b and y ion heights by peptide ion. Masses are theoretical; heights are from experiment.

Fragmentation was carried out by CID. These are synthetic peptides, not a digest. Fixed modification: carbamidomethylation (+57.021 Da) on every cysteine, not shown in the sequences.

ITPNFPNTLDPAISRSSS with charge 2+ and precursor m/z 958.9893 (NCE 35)
280.114 = 1 y3
312.192 = 1 b3
426.235 = 2 b4
436.215 = 3 y4
460.228 = 4 y9(2+)
523.247 = 34 y5
567.293 = 1 y11(2+)
573.303 = 25 b5
624.315 = 1 y12(2+)
636.331 = 8 y6
670.356 = 2 b6
672.841 = 4 y13(2+)
707.368 = 1 y7
746.376 = 24 y14(2+)
784.399 = 7 b7
803.397 = 3 y15(2+)
804.421 = 174 y8
819.436 = 4 b15(2+)
851.923 = 999 y16(2+)
862.952 = 6 b16(2+)
885.446 = 8 b8
902.447 = 30 y17(2+)
906.468 = 13 b17(2+)
919.448 = 49 y9
998.531 = 13 b9
1032.532 = 10 y10
1113.557 = 60 b10
1133.580 = 8 y11
1247.623 = 6 y12
1281.647 = 4 b12
1344.675 = 142 y13
1394.731 = 19 b13
1481.763 = 1 b14
1491.744 = 14 y14
1605.787 = 3 y15
1702.839 = 11 y16
1803.887 = 1 y17

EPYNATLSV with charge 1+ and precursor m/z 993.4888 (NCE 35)
318.202 = 5 y3
390.166 = 11 b3
419.250 = 15 y4
490.287 = 19 y5
504.209 = 37 b4
575.246 = 131 b5
604.330 = 85 y6
676.294 = 173 b6
767.393 = 68 y7
789.378 = 999 b7
864.446 = 27 y8
876.410 = 452 b8

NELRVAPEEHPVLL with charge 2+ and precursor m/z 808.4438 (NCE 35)
244.093 = 2 b2
245.186 = 14 y2
344.254 = 2 y3
357.177 = 3 b3
441.307 = 123 y4
467.256 = 6 y8(2+)
513.278 = 17 b4
519.764 = 4 b9(2+)
552.308 = 1 y10(2+)
578.366 = 28 y5
588.294 = 218 b10(2+)
612.346 = 22 b5
636.820 = 117 b11(2+)
683.383 = 132 b6
686.354 = 770 b12(2+)
686.901 = 770 y12(2+)
707.409 = 40 y6
742.896 = 999 b13(2+)
751.422 = 8 y13(2+)
780.436 = 15 b7
836.451 = 2 y7
909.479 = 119 b8
933.504 = 119 y8
1004.541 = 20 y9
1038.521 = 122 b9
1103.609 = 13 y10
1175.580 = 407 b10
1259.711 = 5 y11
1272.633 = 1 b11
1371.702 = 2 b12
1372.795 = 4 y12

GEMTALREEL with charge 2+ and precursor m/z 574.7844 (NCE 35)
187.071 = 24 b2
261.145 = 93 y2
318.112 = 43 b3
330.190 = 29 y5(2+)
365.708 = 10 y6(2+)
380.195 = 6 b7(2+)
390.187 = 32 y3
416.232 = 61 y7(2+)
419.159 = 89 b4
444.716 = 115 b8(2+)
481.752 = 187 y8(2+)
490.197 = 103 b5
509.237 = 999 b9(2+)
546.274 = 206 y9(2+)
546.288 = 206 y4
603.281 = 73 b6
659.372 = 198 y5
730.409 = 107 y6
759.382 = 99 b7
831.457 = 121 y7
888.424 = 180 b8
962.498 = 42 y8
1017.467 = 120 b9